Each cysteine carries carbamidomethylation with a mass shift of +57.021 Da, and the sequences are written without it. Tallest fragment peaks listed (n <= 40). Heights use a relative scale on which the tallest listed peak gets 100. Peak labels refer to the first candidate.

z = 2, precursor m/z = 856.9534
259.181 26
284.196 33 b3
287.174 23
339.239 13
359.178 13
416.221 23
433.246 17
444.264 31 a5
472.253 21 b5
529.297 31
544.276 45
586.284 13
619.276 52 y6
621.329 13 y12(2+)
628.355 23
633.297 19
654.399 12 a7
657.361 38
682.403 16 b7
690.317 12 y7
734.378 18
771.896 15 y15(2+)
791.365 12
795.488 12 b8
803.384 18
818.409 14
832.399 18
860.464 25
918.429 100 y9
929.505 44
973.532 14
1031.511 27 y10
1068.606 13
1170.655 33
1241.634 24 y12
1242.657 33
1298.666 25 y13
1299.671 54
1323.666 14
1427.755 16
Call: LGLMGPLIDLAGNGTDR - high
Modified residues: none; Elemental formula: C73H125N21O24S; Theoretical neutral mass: 1711.8927 Da; Intensity explained: 39%; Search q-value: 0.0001; Observed mass: 1711.892 Da; Residues whose order the peaks leave open: L1-G2, P6-L7, D9-L10, G12-R17

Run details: Taxonomy: Arabidopsis thaliana. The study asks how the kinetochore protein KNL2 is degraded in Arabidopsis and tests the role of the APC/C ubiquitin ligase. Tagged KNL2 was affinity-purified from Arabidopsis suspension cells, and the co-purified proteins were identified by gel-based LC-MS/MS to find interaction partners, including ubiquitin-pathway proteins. Sample details: extract: IgG bead affinity purification, in-gel tryptic digest. The proteins had been digested by trypsin. The mass spectrometer was maXis.